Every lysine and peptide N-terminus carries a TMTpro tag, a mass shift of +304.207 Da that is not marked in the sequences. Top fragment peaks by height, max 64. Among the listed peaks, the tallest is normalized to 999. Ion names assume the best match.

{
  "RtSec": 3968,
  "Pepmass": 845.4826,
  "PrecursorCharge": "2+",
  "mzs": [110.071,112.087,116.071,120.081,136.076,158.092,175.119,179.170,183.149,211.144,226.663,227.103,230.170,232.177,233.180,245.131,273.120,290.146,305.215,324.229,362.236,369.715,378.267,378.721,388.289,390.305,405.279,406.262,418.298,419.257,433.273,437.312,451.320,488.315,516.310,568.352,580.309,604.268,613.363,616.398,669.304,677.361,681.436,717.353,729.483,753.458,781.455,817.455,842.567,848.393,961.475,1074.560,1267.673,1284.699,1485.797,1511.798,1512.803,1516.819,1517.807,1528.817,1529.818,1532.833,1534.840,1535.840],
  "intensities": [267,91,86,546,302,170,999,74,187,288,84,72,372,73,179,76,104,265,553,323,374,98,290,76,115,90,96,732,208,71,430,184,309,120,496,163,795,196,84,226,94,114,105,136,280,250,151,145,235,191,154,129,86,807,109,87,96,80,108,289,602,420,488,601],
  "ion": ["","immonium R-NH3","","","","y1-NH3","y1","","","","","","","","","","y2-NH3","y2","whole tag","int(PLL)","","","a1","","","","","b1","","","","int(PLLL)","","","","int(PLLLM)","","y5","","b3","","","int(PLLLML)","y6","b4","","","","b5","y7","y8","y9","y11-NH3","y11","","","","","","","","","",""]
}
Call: TPLLLMLGQEDR, secure
Calculated monoisotopic mass: 1688.9456 Da; Mass error: +3.0 ppm; Explained intensity: 40%; Bonds covered: 8 of 11; Protein: Acylamino-acid-releasing enzyme (APEH, P13798); Organism: Homo sapiens; Residues whose order the peaks leave open: P2-L3, G8-E10

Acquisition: Species of origin: Homo sapiens. Recorded for this sample: strain: LNCaP; material: nuclear lysate. The protein sample was treated with trypsin for digestion. MS instrument: Orbitrap Exploris 480 | fragmentation: HCD.